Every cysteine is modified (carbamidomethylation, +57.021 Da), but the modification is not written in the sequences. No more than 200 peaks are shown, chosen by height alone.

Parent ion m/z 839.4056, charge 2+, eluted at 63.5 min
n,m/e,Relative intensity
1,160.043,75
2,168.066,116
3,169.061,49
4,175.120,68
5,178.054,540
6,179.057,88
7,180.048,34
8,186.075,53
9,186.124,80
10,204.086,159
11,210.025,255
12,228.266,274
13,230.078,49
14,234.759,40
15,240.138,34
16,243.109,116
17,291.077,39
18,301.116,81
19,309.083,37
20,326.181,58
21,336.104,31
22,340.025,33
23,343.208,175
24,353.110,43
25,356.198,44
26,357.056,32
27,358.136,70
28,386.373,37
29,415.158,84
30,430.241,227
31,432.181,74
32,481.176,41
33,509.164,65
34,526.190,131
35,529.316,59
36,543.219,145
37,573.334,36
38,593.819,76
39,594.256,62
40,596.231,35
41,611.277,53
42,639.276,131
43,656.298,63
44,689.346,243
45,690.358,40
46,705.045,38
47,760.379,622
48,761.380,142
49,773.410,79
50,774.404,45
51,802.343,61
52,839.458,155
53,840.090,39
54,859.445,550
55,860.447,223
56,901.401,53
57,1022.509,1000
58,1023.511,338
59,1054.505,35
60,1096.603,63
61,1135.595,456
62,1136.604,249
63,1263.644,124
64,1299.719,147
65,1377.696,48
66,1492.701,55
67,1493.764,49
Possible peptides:
- ANDNQLYVACVSPAR: 0.99
Formula: C70H112N22O24S; Error: +1.5 ppm; Explained intensity: 64%; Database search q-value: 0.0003; Neutral mass: 1676.797 Da; Order not shown by the fragments: A1-N2, P13-A14
Labelled peaks: y9 at 1022.509, y7 at 760.379, y8 at 859.445, y10 at 1135.595, y9 13C at 1023.511, y10 13C at 1136.604, y6 at 689.346, y4 at 430.241, y8 13C at 860.447, y3 at 343.208, b5 at 543.219, y7 13C at 761.380, b6-NH3 at 639.276, b5-NH3 at 526.190, y11 at 1263.644, internal NQ at 243.109, b4 at 415.158, b3 at 301.116, internal DNQ at 358.136, y1 at 175.120, b6 at 656.298, b7-NH3 at 802.343, y5 at 529.316, y3-NH3 at 326.181, y13 at 1492.701, b8-NH3 at 901.401, b2-NH3 at 169.061, internal ND at 230.078, y12 at 1377.696

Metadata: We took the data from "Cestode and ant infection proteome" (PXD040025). The origin of the sample is Temnothorax nylanderi. The sample was digested using trypsin. Spectra were acquired by HCD fragmentation; the instrument was Q Exactive HF.